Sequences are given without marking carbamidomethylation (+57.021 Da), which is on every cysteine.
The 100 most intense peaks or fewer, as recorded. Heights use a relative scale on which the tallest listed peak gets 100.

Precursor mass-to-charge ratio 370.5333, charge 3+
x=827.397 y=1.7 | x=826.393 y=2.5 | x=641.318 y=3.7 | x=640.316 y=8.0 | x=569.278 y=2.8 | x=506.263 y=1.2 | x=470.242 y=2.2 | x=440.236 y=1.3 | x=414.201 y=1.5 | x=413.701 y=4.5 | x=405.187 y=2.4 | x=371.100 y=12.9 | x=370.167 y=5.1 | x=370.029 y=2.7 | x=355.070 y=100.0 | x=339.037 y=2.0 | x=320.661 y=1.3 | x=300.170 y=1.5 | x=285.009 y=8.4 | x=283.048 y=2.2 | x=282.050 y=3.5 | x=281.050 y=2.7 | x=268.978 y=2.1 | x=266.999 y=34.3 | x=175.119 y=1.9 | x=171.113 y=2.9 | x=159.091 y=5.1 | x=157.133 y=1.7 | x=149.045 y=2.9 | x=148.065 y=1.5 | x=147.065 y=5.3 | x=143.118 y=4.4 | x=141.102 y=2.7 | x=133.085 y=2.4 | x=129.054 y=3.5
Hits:
- VALWAEQHR, confident, 99%
Calculated mass: 1108.5778 Da
Precursor mass error: +0.3 ppm
Matched intensity: 19%
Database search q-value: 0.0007
Neutral mass: 1108.578 Da
Interpreted peaks: 143.118 -> a2; 159.091 -> Imm-W; 171.113 -> b2; 175.119 -> y1; 320.661 -> y5++; 405.187 -> y6-NH3++; 413.701 -> y6++; 414.201 -> y6++ isotope; 440.236 -> y3; 470.242 -> y7++; 569.278 -> y4; 640.316 -> y5; 641.318 -> y5 isotope; 826.393 -> y6; 827.397 -> y6 isotope

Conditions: Sample details: material: biological traces on historical clothing; extract: SDS-PAGE single band, trypsin digest. Proteolysis: trypsin. MS used: Orbitrap Astral.